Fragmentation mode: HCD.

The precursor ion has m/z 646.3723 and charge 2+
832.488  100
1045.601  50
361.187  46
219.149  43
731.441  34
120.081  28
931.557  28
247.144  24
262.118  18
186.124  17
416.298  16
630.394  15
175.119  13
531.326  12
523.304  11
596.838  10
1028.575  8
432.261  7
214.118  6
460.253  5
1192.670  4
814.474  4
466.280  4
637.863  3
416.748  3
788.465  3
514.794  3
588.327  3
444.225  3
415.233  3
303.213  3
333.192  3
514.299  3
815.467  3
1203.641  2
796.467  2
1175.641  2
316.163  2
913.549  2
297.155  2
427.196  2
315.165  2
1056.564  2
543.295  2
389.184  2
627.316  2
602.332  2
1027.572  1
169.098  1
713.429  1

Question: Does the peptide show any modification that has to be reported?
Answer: No modification to report.

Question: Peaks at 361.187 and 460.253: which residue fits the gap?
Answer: Observed difference: 99.066. Matching residue: valine (V). Residue mass: 99.068.

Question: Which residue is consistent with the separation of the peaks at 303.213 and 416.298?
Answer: Observed 113.085, residue mass 113.084, matched to leucine or isoleucine (L/I).

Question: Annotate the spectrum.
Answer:
175.119: y1
303.213: y2
416.298: y3
531.326: y4
630.394: y5
731.441: y6
832.488: y7
416.748: y7++
931.557: y8
466.280: y8++
1045.601: y9
523.304: y9++
1192.670: y10
596.838: y10++
247.144: b2
361.187: b3
460.253: b4
514.299: y4-NH3
713.429: y6-H2O
814.474: y7-H2O
815.467: y7-NH3
913.549: y8-H2O
1028.575: y9-NH3
514.794: y9-NH3++
1175.641: y10-NH3
588.327: y10-NH3++
543.295: b5-H2O
219.149: a2
333.192: a3
432.261: a4
637.863: precursor-NH3++
186.124: internal NV-CO
214.118: internal NV
262.118: internal FN
297.155: internal NVT-H2O
315.165: internal NVT
120.081: Imm-F

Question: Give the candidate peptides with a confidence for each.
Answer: VFNVTTVDLKR [near certain]